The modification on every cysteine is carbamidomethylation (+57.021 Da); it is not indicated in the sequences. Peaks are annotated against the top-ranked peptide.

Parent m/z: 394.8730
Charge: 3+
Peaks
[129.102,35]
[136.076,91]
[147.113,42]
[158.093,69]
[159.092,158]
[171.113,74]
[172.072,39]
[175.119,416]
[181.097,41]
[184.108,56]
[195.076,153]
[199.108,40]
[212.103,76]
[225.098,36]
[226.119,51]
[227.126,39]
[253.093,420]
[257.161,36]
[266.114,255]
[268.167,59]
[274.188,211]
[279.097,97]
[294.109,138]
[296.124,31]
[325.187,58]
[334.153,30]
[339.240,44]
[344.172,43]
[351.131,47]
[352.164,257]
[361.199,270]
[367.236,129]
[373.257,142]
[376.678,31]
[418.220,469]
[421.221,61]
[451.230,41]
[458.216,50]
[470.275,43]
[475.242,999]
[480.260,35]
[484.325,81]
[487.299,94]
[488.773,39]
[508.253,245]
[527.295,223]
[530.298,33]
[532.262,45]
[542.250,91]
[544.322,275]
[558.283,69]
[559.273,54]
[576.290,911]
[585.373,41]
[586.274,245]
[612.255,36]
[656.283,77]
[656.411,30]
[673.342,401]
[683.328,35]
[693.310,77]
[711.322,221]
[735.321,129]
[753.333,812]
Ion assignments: 158.09 [y1-NH3] | 175.12 [y1] | 225.10 [a2] | 226.12 [b4++] | 253.09 [b2] | 257.16 [y2-NH3] | 274.19 [y2] | 334.15 [b3-H2O] | 352.16 [b3] | 373.26 [y3] | 451.23 [b4] | 470.28 [y4-NH3] | 480.26 [a5] | 487.30 [y4] | 508.25 [b5] | 527.30 [y5-NH3] | 544.32 [y5]
Candidate: DHVVGMGNVVR
How sure: 0.99
Could also be: n/a
Modifications: none
Formula: C49H83N17O15S
Error: -0.3 ppm
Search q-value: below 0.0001
Neutral mass: 1181.597 Da
Residues the ladder does not order: D1-H2

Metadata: Organisms in this study: Spodoptera frugiperda and Trichoplusia ni. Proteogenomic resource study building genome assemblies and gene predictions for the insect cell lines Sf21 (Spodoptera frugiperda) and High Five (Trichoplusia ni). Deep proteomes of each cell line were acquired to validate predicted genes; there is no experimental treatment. Experimental condition: strain: High Five; material: cells; extract: tryptic peptides, high pH reversed-phase prefractionated; method: MaxQuant Andromeda peak list, HCD FTMS. The digesting enzyme was trypsin. The software merged each recognised isotope cluster into one peak at charge 1.